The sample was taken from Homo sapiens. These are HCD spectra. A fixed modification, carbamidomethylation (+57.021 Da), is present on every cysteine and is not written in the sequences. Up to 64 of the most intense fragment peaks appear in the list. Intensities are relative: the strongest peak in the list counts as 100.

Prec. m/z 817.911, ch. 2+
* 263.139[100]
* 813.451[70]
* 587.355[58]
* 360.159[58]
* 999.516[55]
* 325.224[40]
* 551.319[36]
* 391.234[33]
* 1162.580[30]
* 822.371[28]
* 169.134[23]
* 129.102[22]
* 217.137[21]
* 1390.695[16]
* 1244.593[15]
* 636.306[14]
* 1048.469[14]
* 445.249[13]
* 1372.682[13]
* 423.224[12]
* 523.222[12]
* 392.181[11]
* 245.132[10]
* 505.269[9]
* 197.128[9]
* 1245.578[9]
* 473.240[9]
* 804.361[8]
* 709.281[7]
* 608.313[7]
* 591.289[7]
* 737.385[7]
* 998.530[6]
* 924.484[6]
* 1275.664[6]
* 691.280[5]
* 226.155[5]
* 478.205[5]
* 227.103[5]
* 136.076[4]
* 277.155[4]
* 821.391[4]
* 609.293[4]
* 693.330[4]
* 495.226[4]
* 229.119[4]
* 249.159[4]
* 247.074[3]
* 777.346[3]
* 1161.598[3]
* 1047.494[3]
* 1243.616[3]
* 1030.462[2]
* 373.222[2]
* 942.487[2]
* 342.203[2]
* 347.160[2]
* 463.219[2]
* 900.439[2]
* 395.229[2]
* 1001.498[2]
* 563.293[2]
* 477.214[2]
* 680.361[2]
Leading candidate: IMDLYGQ[+0.9840]PEPVKPF
Assignment confidence: 99%
Formula: C77H115N15O22S; Theoretical neutral mass: 1633.8062 Da; Bond coverage: 9 of 13; Protein's organism: Homo sapiens
Fragment ions:
263.139 → y2
813.451 → y7
587.355 → y5
360.159 → b3
999.516 → y9
325.224 → int(PVK)
551.319 → int(PEPVK)
391.234 → y3
1162.580 → y10
822.371 → b7
169.134 → int(PV-28)
217.137 → a2
1390.695 → y12
1244.593 → b11
636.306 → b5
1048.469 → b9
445.249 → a4
1372.682 → b12
423.224 → int(PEPV)
523.222 → int(MDLY)
392.181 → int(DLY)
245.132 → b2
197.128 → int(PV)
473.240 → b4
804.361 → b7-18
608.313 → a5
924.484 → y8-18
1275.664 → y11
226.155 → int(KP)
227.103 → int(Q[+0.9840]P)
136.076 → immonium Y
277.155 → int(LY)
693.330 → b6
229.119 → int(DL)
249.159 → int(LY-28)
247.074 → int(MD)
1030.462 → b9-18
373.222 → y3-18
942.487 → y8
463.219 → int(LYGQ[+0.9840])